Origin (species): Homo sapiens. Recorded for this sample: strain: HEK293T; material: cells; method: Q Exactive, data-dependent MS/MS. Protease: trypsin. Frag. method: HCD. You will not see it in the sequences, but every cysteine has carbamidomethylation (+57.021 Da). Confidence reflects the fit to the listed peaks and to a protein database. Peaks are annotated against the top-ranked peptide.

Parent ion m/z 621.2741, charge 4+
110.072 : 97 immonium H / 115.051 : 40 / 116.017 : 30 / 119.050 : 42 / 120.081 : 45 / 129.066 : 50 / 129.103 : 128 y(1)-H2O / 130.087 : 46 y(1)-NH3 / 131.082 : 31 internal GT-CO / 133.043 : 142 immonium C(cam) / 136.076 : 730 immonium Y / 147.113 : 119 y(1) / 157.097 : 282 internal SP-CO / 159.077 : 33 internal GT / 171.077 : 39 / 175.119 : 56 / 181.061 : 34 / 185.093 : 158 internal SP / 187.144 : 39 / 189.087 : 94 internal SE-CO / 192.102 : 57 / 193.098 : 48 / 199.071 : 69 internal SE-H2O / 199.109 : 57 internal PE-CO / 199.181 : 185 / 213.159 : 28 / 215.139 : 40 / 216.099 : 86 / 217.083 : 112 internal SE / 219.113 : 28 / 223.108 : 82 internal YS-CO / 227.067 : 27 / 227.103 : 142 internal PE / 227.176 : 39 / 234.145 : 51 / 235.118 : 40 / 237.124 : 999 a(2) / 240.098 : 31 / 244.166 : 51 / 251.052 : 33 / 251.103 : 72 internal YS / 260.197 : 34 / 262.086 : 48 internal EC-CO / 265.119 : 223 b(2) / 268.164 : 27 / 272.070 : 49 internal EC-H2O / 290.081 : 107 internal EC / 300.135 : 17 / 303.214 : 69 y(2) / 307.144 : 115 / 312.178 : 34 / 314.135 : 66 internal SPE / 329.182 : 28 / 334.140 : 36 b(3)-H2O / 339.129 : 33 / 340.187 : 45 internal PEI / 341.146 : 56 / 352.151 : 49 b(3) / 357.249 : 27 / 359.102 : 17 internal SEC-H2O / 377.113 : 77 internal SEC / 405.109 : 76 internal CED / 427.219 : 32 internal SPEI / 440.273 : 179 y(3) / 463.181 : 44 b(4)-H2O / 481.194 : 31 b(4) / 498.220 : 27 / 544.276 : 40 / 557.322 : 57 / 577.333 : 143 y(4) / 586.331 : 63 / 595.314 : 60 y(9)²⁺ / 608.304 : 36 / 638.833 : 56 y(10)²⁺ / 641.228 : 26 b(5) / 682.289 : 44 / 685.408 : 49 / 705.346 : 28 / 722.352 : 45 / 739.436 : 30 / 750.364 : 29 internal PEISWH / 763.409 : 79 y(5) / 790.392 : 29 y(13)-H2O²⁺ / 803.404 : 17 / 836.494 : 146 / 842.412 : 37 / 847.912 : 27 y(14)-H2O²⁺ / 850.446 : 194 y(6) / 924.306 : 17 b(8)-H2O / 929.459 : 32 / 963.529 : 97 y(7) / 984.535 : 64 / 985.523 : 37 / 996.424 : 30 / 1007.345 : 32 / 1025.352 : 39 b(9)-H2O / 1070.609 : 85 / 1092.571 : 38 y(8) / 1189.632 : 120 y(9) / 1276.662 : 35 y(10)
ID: TYSECEDGTYSPEISWHHRK
Match probability: 99%
Other contenders: none
Modifications: only the fixed ones; Theoretical neutral mass: 2481.0655 Da; Precursor mass error: +0.7 ppm; Protein match: Phosphatidylserine synthase 1 (PTDSS1, P48651); Location: 415-434; Observed mass: 2481.067 Da